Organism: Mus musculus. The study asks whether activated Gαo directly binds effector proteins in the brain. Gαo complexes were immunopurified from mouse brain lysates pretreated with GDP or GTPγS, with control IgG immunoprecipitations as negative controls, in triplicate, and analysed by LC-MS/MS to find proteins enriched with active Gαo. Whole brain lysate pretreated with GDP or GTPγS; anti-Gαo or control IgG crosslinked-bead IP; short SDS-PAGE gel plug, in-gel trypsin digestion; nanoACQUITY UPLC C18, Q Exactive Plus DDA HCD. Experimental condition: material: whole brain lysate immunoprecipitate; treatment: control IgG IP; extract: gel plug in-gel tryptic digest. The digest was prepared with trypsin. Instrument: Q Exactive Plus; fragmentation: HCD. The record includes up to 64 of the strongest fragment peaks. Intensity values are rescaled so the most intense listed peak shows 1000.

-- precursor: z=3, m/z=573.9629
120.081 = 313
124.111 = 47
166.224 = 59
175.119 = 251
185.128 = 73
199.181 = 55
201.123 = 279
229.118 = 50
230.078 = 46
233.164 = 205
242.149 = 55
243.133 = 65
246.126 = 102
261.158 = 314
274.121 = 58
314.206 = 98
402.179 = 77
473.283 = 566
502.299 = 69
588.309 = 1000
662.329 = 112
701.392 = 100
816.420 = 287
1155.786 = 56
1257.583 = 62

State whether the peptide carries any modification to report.
Yes, specifically carbamidomethylation on C5.

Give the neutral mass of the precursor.
In daltons, 1718.867, from (m/z − 1.00728) × 3.

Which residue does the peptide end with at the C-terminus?
Arginine, symbol R.

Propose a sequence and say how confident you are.
FLLQC(cam)LEDLDANLR
Assignment confidence: 0.99

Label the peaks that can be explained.
mz,ion
175.119,y1
473.283,y4
588.309,y5
701.392,y6
816.420,y7
261.158,b2
502.299,b4
662.329,b5
233.164,a2
201.123,internal-DL-CO
229.118,internal-DL
242.149,internal-LQ
243.133,internal-LE
246.126,internal-C(cam)L-CO
274.121,internal-C(cam)L
402.179,internal-LQC(cam)
120.081,immonium F

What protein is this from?
Cryptochrome-1 (Cry1, P97784), residues 54 to 67.

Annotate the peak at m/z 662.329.
Peak at m/z 662.329, assigned b5: the first 5 residues (FLLQC), charge 1+.

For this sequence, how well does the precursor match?
The expected m/z is 573.9627, making the error +0.4 ppm.